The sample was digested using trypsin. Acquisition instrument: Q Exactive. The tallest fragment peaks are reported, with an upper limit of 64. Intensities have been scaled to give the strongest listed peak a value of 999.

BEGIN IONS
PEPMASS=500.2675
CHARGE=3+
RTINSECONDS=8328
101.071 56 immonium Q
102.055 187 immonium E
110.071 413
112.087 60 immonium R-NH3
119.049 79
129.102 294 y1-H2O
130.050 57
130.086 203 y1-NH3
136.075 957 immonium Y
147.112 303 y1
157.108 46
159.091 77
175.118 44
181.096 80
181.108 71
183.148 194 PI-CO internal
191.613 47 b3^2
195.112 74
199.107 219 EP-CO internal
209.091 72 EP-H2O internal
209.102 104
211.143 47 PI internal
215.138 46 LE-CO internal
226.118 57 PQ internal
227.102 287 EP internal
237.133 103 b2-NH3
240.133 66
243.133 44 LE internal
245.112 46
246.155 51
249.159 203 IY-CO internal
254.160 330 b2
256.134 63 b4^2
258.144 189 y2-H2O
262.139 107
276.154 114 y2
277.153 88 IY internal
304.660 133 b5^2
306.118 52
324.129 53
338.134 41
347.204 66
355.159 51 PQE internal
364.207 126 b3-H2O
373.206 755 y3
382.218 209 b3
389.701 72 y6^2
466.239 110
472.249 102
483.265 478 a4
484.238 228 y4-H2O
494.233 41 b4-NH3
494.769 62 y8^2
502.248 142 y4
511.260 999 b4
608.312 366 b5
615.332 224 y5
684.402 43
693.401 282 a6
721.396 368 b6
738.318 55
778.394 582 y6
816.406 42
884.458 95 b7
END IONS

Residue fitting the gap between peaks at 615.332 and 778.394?
Taking the difference yields 163.062, in agreement with tyrosine (Y), residue mass 163.063.

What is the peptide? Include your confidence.
- RPQEPIYLEPEK [99%]

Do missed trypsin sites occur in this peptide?
No.

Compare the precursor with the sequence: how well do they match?
Calculated m/z 500.2682 implies an error of -1.4 ppm.

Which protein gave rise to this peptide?
Prion-like-, putative (Bma-ketn-1, A0A4E9FQM8), residues 2185 to 2196.

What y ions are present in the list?
y1, y2, y3, y4, y5, y6 and y8.